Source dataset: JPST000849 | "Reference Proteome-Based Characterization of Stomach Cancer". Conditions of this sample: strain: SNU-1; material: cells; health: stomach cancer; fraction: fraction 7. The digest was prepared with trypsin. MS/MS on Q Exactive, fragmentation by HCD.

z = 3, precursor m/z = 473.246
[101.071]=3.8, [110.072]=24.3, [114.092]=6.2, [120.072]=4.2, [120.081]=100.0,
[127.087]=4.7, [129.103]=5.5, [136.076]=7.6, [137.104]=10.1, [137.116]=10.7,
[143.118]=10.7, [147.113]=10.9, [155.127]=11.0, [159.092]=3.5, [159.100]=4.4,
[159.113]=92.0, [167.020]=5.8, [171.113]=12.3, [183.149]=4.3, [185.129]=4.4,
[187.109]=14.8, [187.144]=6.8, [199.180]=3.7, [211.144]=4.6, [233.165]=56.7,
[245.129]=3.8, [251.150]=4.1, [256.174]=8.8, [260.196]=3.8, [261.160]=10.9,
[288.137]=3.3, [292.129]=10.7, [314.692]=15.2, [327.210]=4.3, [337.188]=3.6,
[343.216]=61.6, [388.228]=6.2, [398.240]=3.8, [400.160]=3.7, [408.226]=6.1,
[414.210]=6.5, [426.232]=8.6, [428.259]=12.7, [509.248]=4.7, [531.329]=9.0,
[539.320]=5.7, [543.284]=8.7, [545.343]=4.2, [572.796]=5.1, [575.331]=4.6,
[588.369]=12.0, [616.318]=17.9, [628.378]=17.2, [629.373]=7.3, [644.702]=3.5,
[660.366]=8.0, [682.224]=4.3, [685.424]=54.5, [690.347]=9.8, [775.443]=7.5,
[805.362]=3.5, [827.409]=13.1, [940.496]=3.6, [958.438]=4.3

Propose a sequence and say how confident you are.
- SVSGFLHFDTATK[+8.0142]: 99%

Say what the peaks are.
120.081: imm(F); 159.113: a2; 233.165: int(FL-CO); 110.072: imm(H); 616.318: y11²⁺; 187.109: b2; 827.409: y7; 428.259: y4; 155.127: y1; 261.160: int(FL); 137.116: y1-H2O; 292.129: int(SGF); 690.347: y6; 256.174: y2; 543.284: y5; 414.210: y7²⁺; 572.796: y10²⁺; 327.210: y3; 251.150: int(LH); 400.160: int(HFD); 940.496: y8